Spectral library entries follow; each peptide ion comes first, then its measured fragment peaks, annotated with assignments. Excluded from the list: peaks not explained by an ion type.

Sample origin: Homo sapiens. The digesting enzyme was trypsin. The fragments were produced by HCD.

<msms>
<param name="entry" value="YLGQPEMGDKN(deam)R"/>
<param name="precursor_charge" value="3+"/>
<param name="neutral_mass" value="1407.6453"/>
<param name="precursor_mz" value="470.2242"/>
<ms2>
<Peak MZ="136.076" I="87" assignment="imm. Y"/>
<Peak MZ="171.114" I="1" assignment="internal-LG"/>
<Peak MZ="175.120" I="11" assignment="y1"/>
<Peak MZ="186.088" I="20" assignment="internal-GQ"/>
<Peak MZ="199.108" I="6" assignment="internal-PE-CO"/>
<Peak MZ="227.104" I="12" assignment="internal-PE"/>
<Peak MZ="249.161" I="100" assignment="a2"/>
<Peak MZ="277.156" I="21" assignment="b2"/>
<Peak MZ="290.147" I="2" assignment="y2"/>
<Peak MZ="299.172" I="3" assignment="internal-LGQ"/>
<Peak MZ="334.178" I="2" assignment="b3"/>
<Peak MZ="358.144" I="2" assignment="internal-PEM"/>
<Peak MZ="361.170" I="2" assignment="y6²⁺"/>
<Peak MZ="418.242" I="10" assignment="y3"/>
<Peak MZ="462.237" I="2" assignment="b4"/>
<Peak MZ="465.213" I="1" assignment="y8-H2O²⁺"/>
<Peak MZ="474.219" I="38" assignment="y8²⁺"/>
<Peak MZ="529.242" I="1" assignment="y9-H2O²⁺"/>
<Peak MZ="529.738" I="3" assignment="y9-NH3²⁺"/>
<Peak MZ="533.271" I="1" assignment="y4"/>
<Peak MZ="558.247" I="1" assignment="y10-NH3²⁺"/>
<Peak MZ="566.759" I="21" assignment="y10²⁺"/>
<Peak MZ="590.293" I="10" assignment="y5"/>
<Peak MZ="623.301" I="6" assignment="y11²⁺"/>
<Peak MZ="721.333" I="16" assignment="y6"/>
<Peak MZ="832.368" I="1" assignment="y7-H2O"/>
<Peak MZ="850.377" I="3" assignment="y7"/>
<Peak MZ="929.421" I="1" assignment="y8-H2O"/>
<Peak MZ="947.430" I="37" assignment="y8"/>
</ms2>
</msms>
Certainty: secure, 99%